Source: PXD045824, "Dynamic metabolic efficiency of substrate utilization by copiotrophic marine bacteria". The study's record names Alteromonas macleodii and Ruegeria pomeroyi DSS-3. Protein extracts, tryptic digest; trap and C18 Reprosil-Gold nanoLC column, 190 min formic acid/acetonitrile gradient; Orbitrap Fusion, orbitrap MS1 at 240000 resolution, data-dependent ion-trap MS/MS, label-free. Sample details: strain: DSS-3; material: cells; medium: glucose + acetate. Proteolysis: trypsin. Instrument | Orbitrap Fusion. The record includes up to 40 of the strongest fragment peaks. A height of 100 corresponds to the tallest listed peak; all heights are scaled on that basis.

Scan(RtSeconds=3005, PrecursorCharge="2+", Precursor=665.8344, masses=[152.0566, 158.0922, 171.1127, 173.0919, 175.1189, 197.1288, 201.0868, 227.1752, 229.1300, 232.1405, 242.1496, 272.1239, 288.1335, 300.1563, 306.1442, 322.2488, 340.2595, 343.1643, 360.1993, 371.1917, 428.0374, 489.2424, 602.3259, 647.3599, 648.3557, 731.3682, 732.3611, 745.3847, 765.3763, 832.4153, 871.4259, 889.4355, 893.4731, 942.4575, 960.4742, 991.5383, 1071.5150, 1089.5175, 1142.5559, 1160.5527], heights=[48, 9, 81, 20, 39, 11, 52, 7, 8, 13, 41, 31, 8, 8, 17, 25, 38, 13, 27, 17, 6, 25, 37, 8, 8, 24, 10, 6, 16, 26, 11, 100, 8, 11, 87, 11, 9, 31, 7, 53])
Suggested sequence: AVAEAGTELEQGR 99%
PTMs: none
Formula: C54H91N17O22
Precursor mass error: +1.3 ppm
Cleavages seen: 11 of 12
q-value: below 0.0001
Organism: Ruegeria pomeroyi
Neutral mass: 1329.654 Da
Residues the ladder does not order: A1-V2
Fragment annotation: 175.1189: y(1), 232.1405: y(2), 360.1993: y(3), 489.2424: y(4), 602.3259: y(5), 731.3682: y(6), 832.4153: y(7), 889.4355: y(8), 960.4742: y(9), 1089.5175: y(10), 1160.5527: y(11), 171.1127: b(2), 242.1496: b(3), 371.1917: b(4), 158.0922: y(1)-NH3, 871.4259: y(8)-H2O, 942.4575: y(9)-H2O, 1071.5150: y(10)-H2O, 173.0919: internal AE-CO, 201.0868: internal AE, 272.1239: internal AEA, 300.1563: internal VAE